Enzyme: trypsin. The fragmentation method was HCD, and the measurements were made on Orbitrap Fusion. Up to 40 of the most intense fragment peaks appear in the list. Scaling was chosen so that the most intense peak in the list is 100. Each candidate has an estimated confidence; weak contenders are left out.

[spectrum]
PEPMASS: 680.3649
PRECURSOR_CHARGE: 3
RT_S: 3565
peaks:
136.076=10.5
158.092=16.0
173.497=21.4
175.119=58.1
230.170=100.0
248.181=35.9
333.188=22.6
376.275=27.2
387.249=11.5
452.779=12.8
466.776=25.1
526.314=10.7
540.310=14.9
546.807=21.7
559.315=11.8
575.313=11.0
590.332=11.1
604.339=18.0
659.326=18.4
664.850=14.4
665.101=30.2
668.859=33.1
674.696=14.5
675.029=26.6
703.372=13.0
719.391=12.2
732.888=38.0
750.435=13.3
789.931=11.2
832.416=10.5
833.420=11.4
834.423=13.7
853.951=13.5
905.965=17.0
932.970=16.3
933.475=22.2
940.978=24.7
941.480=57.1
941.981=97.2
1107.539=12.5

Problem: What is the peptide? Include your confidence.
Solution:
* [TMT6plex]-SEK[TMT6plex]EFQEQLESAR	99%

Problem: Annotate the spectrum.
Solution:
230.170 → intact tag
175.119 → y1
732.888 → b8^2
668.859 → b7^2
466.776 → b4^2
333.188 → y3
604.339 → b6^2
158.092 → y1-17
540.310 → b5^2
853.951 → b10^2
703.372 → y6
1107.539 → y9
575.313 → y5
832.416 → y7

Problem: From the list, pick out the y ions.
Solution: y1, y3, y5, y6, y7 and y9.

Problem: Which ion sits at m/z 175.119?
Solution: m/z 175.119: y1, the last residue (R), charge 1+.